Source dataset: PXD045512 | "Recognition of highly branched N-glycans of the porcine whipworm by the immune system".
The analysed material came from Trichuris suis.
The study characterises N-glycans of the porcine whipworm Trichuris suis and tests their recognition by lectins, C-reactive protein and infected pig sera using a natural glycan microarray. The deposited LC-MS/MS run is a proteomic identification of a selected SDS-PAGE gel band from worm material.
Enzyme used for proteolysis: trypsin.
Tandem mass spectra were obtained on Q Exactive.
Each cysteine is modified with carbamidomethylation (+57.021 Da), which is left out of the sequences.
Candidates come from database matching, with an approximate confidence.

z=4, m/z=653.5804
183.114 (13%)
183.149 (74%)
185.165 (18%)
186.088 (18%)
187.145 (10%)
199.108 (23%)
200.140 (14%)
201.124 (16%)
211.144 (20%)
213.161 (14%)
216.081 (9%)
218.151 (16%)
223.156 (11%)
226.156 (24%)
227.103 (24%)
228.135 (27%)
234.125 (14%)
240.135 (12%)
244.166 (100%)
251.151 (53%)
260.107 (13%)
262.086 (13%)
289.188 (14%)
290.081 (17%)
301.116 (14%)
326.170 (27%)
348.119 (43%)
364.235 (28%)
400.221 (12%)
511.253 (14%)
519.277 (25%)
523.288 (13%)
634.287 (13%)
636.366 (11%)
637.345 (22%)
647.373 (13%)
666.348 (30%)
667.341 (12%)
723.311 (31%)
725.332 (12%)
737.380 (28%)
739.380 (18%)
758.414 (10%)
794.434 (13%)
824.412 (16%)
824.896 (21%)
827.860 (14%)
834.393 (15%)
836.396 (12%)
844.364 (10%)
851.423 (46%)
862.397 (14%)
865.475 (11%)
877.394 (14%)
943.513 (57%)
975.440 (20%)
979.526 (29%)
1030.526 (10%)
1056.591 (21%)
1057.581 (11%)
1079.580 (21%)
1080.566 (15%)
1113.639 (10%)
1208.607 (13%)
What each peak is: 200.140 = y2-H2O, 201.124 = y2-NH3, 211.144 = b2-NH3, 218.151 = y2, 289.188 = y3, 400.221 = y4-H2O, 519.277 = y5, 637.345 = b11++, 666.348 = y6, 737.380 = y7, 824.412 = b14++, 834.393 = y8-NH3, 851.423 = y8, 1113.639 = b10
Proposed sequence: KVQKPISNFACMENINAFTEAAK
Estimated confidence: probable, 90%
Next best: none in contention
Calculated monoisotopic mass: 2610.2934 Da; Intensity explained: 21%; Bonds covered: 9 of 22; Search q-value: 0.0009; From protein: Calponin-homology (CH) domain-containing protein (M513_04591, A0A085NV11); Protein's organism: Trichuris suis; Observed mass: 2610.292 Da